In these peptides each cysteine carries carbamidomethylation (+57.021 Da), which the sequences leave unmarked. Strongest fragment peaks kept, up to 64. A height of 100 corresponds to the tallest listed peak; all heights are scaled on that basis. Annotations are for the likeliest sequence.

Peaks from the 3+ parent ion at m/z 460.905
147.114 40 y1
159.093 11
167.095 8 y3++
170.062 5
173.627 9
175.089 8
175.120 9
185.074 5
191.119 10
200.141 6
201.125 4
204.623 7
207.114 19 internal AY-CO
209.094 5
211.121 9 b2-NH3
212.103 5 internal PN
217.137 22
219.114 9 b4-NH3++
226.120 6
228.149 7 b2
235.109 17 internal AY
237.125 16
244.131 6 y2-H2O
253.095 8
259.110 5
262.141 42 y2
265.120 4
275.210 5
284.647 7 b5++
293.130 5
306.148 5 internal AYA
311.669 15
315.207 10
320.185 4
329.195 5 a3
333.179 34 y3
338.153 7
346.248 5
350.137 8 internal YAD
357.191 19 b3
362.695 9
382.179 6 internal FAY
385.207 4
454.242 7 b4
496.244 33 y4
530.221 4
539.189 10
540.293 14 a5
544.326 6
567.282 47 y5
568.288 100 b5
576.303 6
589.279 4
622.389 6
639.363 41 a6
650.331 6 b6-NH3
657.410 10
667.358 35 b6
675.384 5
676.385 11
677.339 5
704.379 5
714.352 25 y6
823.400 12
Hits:
#1 AREPNVFAYADK (near certain)
Modified residues: none
Chemical formula: C62H93N17O19
Theoretical neutral mass: 1379.6834 Da
Share of listed intensity explained: 66%
Precursor neutral mass: 1379.693 Da
Stretches of unproven order: A1-R2

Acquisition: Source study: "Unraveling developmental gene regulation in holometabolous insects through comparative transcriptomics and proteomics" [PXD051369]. Source species: Bombyx mori. Experimental condition: material: whole animal; time: egg, freshly laid (white); stage: egg. Peptides were produced with trypsin as the protease. Acquisition details: instrument Orbitrap Exploris 480, fragmentation HCD.